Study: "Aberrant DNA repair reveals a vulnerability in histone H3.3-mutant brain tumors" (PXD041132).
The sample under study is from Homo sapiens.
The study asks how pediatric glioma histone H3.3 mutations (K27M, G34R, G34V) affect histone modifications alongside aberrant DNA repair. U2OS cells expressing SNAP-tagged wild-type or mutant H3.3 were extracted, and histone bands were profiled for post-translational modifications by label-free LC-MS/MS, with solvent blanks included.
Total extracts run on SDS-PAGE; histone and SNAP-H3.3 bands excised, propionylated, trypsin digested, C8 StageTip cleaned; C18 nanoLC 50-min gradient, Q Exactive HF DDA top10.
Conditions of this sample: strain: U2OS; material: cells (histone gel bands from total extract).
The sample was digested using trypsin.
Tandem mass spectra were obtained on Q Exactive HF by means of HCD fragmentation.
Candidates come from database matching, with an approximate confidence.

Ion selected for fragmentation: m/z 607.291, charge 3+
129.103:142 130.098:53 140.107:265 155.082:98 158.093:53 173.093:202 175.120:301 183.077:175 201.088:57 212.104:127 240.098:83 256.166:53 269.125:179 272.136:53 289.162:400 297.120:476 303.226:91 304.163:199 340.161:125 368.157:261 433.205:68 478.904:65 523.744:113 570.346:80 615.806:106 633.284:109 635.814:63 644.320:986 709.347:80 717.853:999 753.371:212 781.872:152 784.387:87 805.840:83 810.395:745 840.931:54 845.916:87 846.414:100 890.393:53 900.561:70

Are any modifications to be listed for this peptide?
Yes. To report: propionylation on K8.

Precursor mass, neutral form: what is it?
Taking the proton mass 1.00728 off the m/z and then multiplying by 3 gives 1818.851 Da.

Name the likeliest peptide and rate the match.
EAGGAFGK(prop)REQAEEER
How sure: probable

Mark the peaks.
158.093 = y1-NH3, 173.093 = a2, 175.120 = y1, 183.077 = b2-H2O, 201.088 = b2, 240.098 = b3-H2O, 297.120 = b4-H2O, 304.163 = y2, 368.157 = b5-H2O, 433.205 = y3, 523.744 = y8²⁺, 615.806 = y9²⁺, 633.284 = y5, 635.814 = y10-NH3²⁺, 644.320 = y10²⁺, 709.347 = y11-NH3²⁺, 717.853 = y11²⁺, 753.371 = y12²⁺, 781.872 = y13²⁺, 810.395 = y14²⁺, 845.916 = y15²⁺, 846.414 = y15²⁺+i, 890.393 = y7

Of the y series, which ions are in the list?
y1, y2, y3, y5, y7, y8, y9, y10, y11, y12, y13, y14 and y15.

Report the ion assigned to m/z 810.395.
The ion y14²⁺ accounts for m/z 810.395: the last 14 residues (GGAFGKREQAEEER), charge 2+.

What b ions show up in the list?
b2.